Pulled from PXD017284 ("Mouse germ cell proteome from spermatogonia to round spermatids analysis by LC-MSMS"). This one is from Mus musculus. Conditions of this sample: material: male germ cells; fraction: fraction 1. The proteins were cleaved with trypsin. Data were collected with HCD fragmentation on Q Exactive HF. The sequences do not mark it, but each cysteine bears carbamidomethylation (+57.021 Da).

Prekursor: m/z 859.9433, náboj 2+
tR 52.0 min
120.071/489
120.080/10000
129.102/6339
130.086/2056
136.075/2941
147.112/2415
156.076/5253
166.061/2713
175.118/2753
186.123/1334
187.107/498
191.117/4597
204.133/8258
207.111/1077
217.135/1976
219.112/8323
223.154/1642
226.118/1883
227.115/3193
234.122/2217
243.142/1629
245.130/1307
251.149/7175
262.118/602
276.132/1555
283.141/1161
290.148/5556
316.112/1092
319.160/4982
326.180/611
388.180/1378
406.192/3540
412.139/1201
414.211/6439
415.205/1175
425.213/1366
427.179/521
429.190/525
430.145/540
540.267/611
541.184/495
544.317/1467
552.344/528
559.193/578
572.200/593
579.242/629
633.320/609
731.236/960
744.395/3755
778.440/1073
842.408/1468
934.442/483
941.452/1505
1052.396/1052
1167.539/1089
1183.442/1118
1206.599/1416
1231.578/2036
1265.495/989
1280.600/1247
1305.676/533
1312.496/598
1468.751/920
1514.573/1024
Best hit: IHYVGQNEPELLVAH (0.99)
Modifications: none; Formula: C78H119N21O23; Monoisotopic mass: 1717.8788 Da; Error: -3.9 ppm; Share of listed intensity explained: 25%; Bonds covered: 8 of 14; From protein: Heme oxygenase 2 (Hmox2, O70252); Order not shown by the fragments: I1-H2, G5-E8, P9-E10
Annotated peaks: 156.08 (y(1)), 227.12 (y(2)), 326.18 (y(3)), 552.34 (y(5)), 778.44 (y(7)), 1206.60 (y(11)), 1305.68 (y(12)), 1468.75 (y(13)), 251.15 (b(2)), 414.21 (b(3)), 941.45 (b(8)), 1167.54 (b(10)), 223.15 (a(2)), 136.08 (imm(Y))